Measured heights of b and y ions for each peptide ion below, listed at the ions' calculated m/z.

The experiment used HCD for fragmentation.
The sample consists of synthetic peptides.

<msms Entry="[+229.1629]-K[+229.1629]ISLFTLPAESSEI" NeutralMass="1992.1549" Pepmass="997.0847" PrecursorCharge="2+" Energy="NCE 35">
<peak_mz>132.102 261.145 348.177 435.209 564.251 587.428 631.418 679.944 700.512 715.463 732.341 779.984 787.544 823.500 845.425 867.016 900.628 931.537 1047.697 1148.744 1261.828 1429.918 1558.961</peak_mz>
<RelativeIntensity>14 29 29 14 14 261 999 72 159 203 290 174 159 58 29 14 275 29 420 724 579 43 29</RelativeIntensity>
<label>"y1" "y2" "y3" "y4" "y5" "b1" "b7 2+" "b8 2+" "b2" "b9 2+" "y7" "b10 2+" "b3" "b11 2+" "y8" "b12 2+" "b4" "b13 2+" "b5" "b6" "b7" "b9" "b10"</label>
</msms>

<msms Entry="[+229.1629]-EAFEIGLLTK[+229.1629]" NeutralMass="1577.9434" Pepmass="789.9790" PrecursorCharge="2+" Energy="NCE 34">
<peak_mz>359.213 376.276 430.250 477.323 577.318 590.407 703.492 706.361 760.513 819.445 873.597 876.466 989.551 1002.640 1102.635 1149.708 1203.682 1220.745</peak_mz>
<RelativeIntensity>689 589 559 659 430 480 190 999 929 500 430 330 340 210 210 180 90 180</RelativeIntensity>
<label>"b1" "y1" "b2" "y2" "b3" "y3" "y4" "b4" "y5" "b5" "y6" "b6" "b7" "y7" "b8" "y8" "b9" "y9"</label>
</msms>

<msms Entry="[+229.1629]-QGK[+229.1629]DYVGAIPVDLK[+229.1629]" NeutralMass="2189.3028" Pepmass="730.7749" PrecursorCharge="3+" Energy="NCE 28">
<peak_mz>376.276 400.758 444.271 489.360 575.337 603.848 604.387 639.366 695.908 800.508 851.482</peak_mz>
<RelativeIntensity>105 105 210 158 105 105 53 526 999 579 158</RelativeIntensity>
<label>"y1" "y5 2+" "b4 2+" "y2" "b6 2+" "b7 2+" "y3" "b8 2+" "b9 2+" "y5" "b12 2+"</label>
</msms>

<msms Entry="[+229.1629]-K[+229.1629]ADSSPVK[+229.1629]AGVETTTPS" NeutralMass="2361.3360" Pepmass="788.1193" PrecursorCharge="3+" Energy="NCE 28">
<peak_mz>203.103 304.150 387.250 430.766 474.282 572.342 750.971 786.490 815.001 864.535 929.056 947.556 979.580 1030.104 1080.628</peak_mz>
<RelativeIntensity>999 131 184 13 53 26 66 53 13 66 66 13 66 131 381</RelativeIntensity>
<label>"y2" "y3" "b3 2+" "b4 2+" "b5 2+" "b7 2+" "b8 2+" "b9 2+" "b10 2+" "b11 2+" "b12 2+" "b5" "b13 2+" "b14 2+" "b15 2+"</label>
</msms>

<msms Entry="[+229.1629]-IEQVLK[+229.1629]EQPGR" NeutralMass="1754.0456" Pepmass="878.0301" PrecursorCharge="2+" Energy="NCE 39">
<peak_mz>175.119 232.140 329.193 343.254 457.252 472.297 528.822 578.356 585.387 586.294 600.355 642.385 649.908 699.424 706.907 713.937 790.974 812.508 943.552 1056.636 1155.705 1169.766 1283.763 1298.808 1412.806 1426.867</peak_mz>
<RelativeIntensity>430 60 619 579 420 779 30 20 90 160 999 30 120 719 20 100 30 390 140 230 130 90 210 70 260 60</RelativeIntensity>
<label>"y1" "y2" "y3" "b1" "y4" "b2" "y7 2+" "y8 2+" "b6 2+" "y5" "b3" "y9 2+" "b7 2+" "b4" "y10 2+" "b8 2+" "b10 2+" "b5" "y6" "y7" "y8" "b6" "y9" "b7" "y10" "b8"</label>
</msms>

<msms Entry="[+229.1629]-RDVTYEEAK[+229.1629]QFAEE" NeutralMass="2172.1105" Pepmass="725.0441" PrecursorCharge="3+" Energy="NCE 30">
<peak_mz>148.060 193.639 251.153 277.103 300.687 348.140 351.211 386.271 432.742 495.209 497.264 501.298 561.785 597.304 623.267 701.414 775.933 839.962 864.478 913.496 949.015 980.525 993.520 1013.536 1051.562 1122.563 1180.605</peak_mz>
<RelativeIntensity>464 36 749 285 107 214 178 71 178 143 856 71 999 500 107 71 928 856 71 535 571 214 71 214 178 36 107</RelativeIntensity>
<label>"y1" "b1 2+" "b2 2+" "y2" "b3 2+" "y3" "b4 2+" "b1" "b5 2+" "y4" "b6 2+" "b2" "b7 2+" "b8 2+" "y5" "b4" "b9 2+" "b10 2+" "b5" "b11 2+" "b12 2+" "y6" "b6" "b13 2+" "y7" "b7" "y8"</label>
</msms>

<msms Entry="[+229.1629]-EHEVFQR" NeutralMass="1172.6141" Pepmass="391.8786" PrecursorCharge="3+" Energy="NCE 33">
<peak_mz>175.119 248.639 303.178 313.161 359.213 362.695 408.212 450.246 496.272 549.314 625.314 678.357 724.383</peak_mz>
<RelativeIntensity>410 639 260 539 999 100 40 949 879 500 210 180 20</RelativeIntensity>
<label>"y1" "b2 2+" "y2" "b3 2+" "b1" "b4 2+" "y6 2+" "y3" "b2" "y4" "b3" "y5" "b4"</label>
</msms>

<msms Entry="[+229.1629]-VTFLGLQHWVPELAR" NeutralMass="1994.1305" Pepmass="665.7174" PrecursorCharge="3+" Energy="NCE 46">
<peak_mz>175.119 246.156 329.239 359.240 430.286 488.283 563.335 568.304 577.355 585.336 684.404 690.439 747.460 860.544 870.483 988.603 1007.542 1135.601 1305.706</peak_mz>
<RelativeIntensity>340 60 280 200 380 30 20 150 589 529 270 360 999 240 290 170 80 20 10</RelativeIntensity>
<label>"y1" "y2" "b1" "y3" "b2" "y4" "b8 2+" "y9 2+" "b3" "y5" "y6" "b4" "b5" "b6" "y7" "b7" "y8" "y9" "y11"</label>
</msms>

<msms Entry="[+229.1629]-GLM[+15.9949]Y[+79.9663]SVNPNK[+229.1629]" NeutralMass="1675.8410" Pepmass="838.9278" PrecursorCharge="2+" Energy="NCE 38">
<peak_mz>287.192 376.276 400.276 490.319 547.311 587.371 701.414 800.483 877.373 887.515 976.441 1090.484 1130.544</peak_mz>
<RelativeIntensity>310 440 380 90 70 999 370 120 40 110 40 110 40</RelativeIntensity>
<label>"b1" "y1" "b2" "y2" "b3" "y3" "y4" "y5" "b5" "y6" "b6" "b7" "y7"</label>
</msms>

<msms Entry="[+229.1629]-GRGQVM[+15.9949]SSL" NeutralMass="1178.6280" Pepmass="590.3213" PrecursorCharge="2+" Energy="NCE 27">
<peak_mz>219.134 306.166 437.742 443.293 453.201 481.258 524.774 552.270 727.441 874.477 961.509</peak_mz>
<RelativeIntensity>120 90 330 60 70 350 999 150 110 130 100</RelativeIntensity>
<label>"y2" "y3" "b6 2+" "b2" "y4" "b7 2+" "b8 2+" "y5" "b5" "b6" "b7"</label>
</msms>

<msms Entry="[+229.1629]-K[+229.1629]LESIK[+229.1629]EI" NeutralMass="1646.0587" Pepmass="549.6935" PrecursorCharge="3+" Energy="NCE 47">
<peak_mz>132.102 294.218 350.760 415.281 458.797 515.339 587.428 618.402 700.512 731.486 818.518 829.555 916.587 947.561 1029.671 1060.645</peak_mz>
<RelativeIntensity>40 599 250 999 949 170 410 539 90 200 240 300 310 190 80 130</RelativeIntensity>
<label>"y1" "b1 2+" "b2 2+" "b3 2+" "b4 2+" "b5 2+" "b1" "y3" "b2" "y4" "y5" "b3" "b4" "y6" "b5" "y7"</label>
</msms>

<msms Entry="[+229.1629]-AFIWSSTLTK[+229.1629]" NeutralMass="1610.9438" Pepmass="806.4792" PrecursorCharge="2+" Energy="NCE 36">
<peak_mz>301.207 376.276 448.276 477.323 561.360 590.407 691.455 747.439 778.487 834.471 865.519 921.503 1022.551 1051.599 1135.635 1164.683 1236.683 1311.751</peak_mz>
<RelativeIntensity>470 999 280 90 230 50 50 80 90 50 150 30 40 170 30 60 20 50</RelativeIntensity>
<label>"b1" "y1" "b2" "y2" "b3" "y3" "y4" "b4" "y5" "b5" "y6" "b6" "b7" "y7" "b8" "y8" "b9" "y9"</label>
</msms>

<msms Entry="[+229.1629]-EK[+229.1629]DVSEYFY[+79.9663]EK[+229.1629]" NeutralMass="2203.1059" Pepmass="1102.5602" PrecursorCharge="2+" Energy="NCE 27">
<peak_mz>376.276 505.318 716.471 748.348 831.498 895.416 923.457 930.566 1017.598 1058.480 1146.641 1274.554 1373.623 1456.772 1488.650 1828.845</peak_mz>
<RelativeIntensity>559 170 150 200 999 190 579 280 160 290 280 320 470 110 150 200</RelativeIntensity>
<label>"y1" "y2" "b2" "y3" "b3" "y4" "y10 2+" "b4" "b5" "y5" "b6" "y7" "y8" "b8" "y9" "b10"</label>
</msms>